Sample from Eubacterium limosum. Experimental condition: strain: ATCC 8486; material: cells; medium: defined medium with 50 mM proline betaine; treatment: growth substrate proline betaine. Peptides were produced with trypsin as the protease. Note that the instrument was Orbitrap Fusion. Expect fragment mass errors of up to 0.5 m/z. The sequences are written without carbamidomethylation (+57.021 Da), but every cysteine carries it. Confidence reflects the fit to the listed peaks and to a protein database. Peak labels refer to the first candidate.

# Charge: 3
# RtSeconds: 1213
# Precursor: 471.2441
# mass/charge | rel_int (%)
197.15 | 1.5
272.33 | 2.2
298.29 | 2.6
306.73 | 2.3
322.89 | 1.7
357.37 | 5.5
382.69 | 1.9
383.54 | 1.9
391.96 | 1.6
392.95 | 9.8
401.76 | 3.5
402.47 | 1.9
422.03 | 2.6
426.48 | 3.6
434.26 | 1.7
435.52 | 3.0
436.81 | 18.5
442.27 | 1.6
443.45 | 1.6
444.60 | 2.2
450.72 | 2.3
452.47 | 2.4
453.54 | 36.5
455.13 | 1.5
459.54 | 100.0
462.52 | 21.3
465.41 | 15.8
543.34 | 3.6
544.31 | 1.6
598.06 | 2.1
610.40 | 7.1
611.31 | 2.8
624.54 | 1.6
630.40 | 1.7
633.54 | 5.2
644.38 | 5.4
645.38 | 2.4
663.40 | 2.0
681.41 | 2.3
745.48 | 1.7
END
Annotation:
m/z 272.33: b5(2+)
m/z 392.95: b8-H2O(2+)
m/z 401.76: b8(2+)
m/z 435.52: y8(2+)
m/z 452.47: b9(2+)
m/z 465.41: precursor-H2O(3+)
m/z 543.34: b5
m/z 544.31: b5+i
m/z 598.06: b11(2+)
m/z 610.40: y5
m/z 611.31: y5+i
m/z 633.54: b12(2+)
m/z 663.40: y6-H2O
m/z 681.41: y6
First choice: RGDITSTATQYAK
How sure: 0.99
Competing matches: none
Formula: C59H98N18O22; Error: +0.1 ppm; Share of listed intensity explained: 22%; Bonds covered: 6 of 12; Organism: Eubacterium limosum